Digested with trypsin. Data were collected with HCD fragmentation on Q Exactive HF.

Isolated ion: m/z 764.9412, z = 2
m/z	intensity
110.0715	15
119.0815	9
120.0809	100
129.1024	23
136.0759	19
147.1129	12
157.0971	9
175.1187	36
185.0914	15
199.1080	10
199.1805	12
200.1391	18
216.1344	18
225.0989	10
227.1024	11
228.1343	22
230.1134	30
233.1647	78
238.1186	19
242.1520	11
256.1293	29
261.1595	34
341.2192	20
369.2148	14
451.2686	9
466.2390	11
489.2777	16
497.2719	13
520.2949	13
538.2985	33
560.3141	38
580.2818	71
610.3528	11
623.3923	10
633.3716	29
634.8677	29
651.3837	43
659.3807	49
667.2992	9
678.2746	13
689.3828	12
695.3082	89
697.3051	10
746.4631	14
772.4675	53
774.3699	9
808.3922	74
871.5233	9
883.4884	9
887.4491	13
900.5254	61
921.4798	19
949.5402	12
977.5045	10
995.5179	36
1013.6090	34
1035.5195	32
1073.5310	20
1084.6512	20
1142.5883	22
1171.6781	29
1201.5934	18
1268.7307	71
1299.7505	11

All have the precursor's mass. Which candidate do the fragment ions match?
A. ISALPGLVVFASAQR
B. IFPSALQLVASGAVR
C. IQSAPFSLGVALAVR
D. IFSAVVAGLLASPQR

IFPSALQLVASGAVR (B).

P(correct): 0.99
Identified fragments:
175.1187 y1
489.2777 y5
560.3141 y6
659.3807 y7
772.4675 y8
900.5254 y9
1013.6090 y10
1084.6512 y11
1171.6781 y12
1268.7307 y13
634.8677 y13++
261.1595 b2
233.1647 a2
228.1343 internal GAV
238.1186 internal PSA-H2O
256.1293 internal PSA
341.2192 internal QLV
369.2148 internal PSAL
497.2719 internal PSALQ
610.3528 internal PSALQL
120.0809 imm. F